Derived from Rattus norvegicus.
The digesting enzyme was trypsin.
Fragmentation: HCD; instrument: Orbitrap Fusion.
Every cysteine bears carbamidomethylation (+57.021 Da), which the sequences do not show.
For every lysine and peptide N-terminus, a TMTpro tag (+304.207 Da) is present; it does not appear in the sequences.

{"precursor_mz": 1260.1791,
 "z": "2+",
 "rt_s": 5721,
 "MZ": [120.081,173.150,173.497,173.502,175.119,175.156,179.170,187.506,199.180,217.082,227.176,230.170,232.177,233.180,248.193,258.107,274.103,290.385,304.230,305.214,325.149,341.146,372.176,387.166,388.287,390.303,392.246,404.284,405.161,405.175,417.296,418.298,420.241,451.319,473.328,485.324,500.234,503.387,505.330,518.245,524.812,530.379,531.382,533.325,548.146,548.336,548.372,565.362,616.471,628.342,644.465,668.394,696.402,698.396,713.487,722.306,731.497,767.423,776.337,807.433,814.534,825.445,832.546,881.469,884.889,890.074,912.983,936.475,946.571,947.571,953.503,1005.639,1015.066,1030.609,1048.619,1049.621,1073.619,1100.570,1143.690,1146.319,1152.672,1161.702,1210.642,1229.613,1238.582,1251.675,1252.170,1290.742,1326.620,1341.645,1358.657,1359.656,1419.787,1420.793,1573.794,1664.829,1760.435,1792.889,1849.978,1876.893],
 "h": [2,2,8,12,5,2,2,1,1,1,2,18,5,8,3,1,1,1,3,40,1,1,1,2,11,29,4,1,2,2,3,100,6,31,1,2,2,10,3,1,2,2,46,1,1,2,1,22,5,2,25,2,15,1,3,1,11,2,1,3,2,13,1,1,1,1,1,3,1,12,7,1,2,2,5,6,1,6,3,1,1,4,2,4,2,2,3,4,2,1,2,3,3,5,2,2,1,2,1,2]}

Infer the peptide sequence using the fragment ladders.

The neutral mass calculated from the precursor m/z 1260.1791 and charge 2+ is 2518.344 Da.

y ions read from the C-terminal end; the starting point is water plus a proton (19.018):
y1 451.319: +432.301 = K(+304.21)
y2 565.362: +114.043 = N
y3 696.402: +131.040 = M
y4 825.445: +129.043 = E
y5 953.503: +128.058 = Q
y6 1100.570: +147.067 = F
y7 1229.613: +129.043 = E
y8 1358.657: +129.044 = E
How far from the last y ion to MH+? 1160.69 = an unassigned stretch

b fragments, read from the N-terminus, starting with one proton (1.007):
b1 418.298: +417.291 = L/I with the terminal +304.21
b2 531.382: +113.084 = L/I
b3 644.465: +113.083 = L/I
b4 731.497: +87.032 = S
b5 832.546: +101.049 = T
b6 947.571: +115.025 = D
b7 1048.619: +101.048 = T
b8 1161.702: +113.083 = L/I
b9 1290.742: +129.040 = E
b10 1419.787: +129.045 = E

Sequence matched: LILSTDTLEEFQEMNK (theoretical mass 2518.349 Da). Caveat: nothing in these steps tells L from I.

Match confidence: secure
Ions assigned: 451.32 [y1]; 565.36 [y2]; 696.40 [y3]; 825.45 [y4]; 953.50 [y5]; 1100.57 [y6]; 1229.61 [y7]; 1358.66 [y8]; 418.30 [b1]; 531.38 [b2]; 644.47 [b3]; 731.50 [b4]; 832.55 [b5]; 947.57 [b6]; 1048.62 [b7]; 1161.70 [b8]; 1290.74 [b9]; 1419.79 [b10]; 548.34 [y2-NH3]; 807.43 [y4-H2O]; 936.48 [y5-NH3]; 713.49 [b4-H2O]; 814.53 [b5-H2O]; 1030.61 [b7-H2O]; 1143.69 [b8-H2O]; 390.30 [a1]; 503.39 [a2]; 616.47 [a3]; 1251.68 [precursor-NH3(2+)]; 199.18 [internal IL-CO]; 217.08 [internal TD]; 227.18 [internal IL]; 258.11 [internal QE]; 372.18 [internal LEE]; 387.17 [internal EFQ-H2O]; 405.16 [internal STDT]; 405.18 [internal EFQ]; 120.08 [Imm-F]; 305.21 [whole tag]; 1049.62 [b7 iso1]; 1252.17 [precursor-NH3(2+) iso1]; 1420.79 [b10 iso1]